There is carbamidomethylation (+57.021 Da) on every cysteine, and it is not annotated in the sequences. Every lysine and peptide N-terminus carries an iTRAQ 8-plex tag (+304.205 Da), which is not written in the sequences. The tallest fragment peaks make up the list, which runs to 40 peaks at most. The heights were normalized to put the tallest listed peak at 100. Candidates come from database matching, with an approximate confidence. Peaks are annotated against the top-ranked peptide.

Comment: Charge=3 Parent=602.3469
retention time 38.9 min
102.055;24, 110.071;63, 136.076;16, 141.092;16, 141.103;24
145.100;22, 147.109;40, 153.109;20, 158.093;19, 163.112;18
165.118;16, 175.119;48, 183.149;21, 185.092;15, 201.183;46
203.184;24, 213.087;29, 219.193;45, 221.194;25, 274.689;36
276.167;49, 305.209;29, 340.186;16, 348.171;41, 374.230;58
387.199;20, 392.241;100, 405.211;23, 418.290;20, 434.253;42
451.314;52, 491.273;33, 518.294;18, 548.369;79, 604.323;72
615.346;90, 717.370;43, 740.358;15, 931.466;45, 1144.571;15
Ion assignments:
451.314: y1 +K
548.369: y2 +P
274.689: y2^2
434.253: b1 +E
491.273: b2 +G
717.370: b4 +PE
931.466: b6 +VD
1144.571: b8 +VN
102.055: Imm-E
305.209: whole tag
Possible identities:
#1 EGPEVDVNLPK (0.99)
PTMs: only the fixed ones; Molecular formula: C66[13C]14H133N19[15N]2O25; Intensity explained: 28%; Bond coverage: 7 of 10; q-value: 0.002; Residues the ladder does not order: P3-E4, V5-D6, V7-N8

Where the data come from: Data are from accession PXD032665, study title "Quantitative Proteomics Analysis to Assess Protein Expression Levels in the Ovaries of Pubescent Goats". Derived from Capra hircus. Sample conditions: strain: Anhui white goat; material: ovary; itraq mix: prepubertal and pubertal ovaries. Protease used: trypsin. These spectra were measured on Q Exactive HF.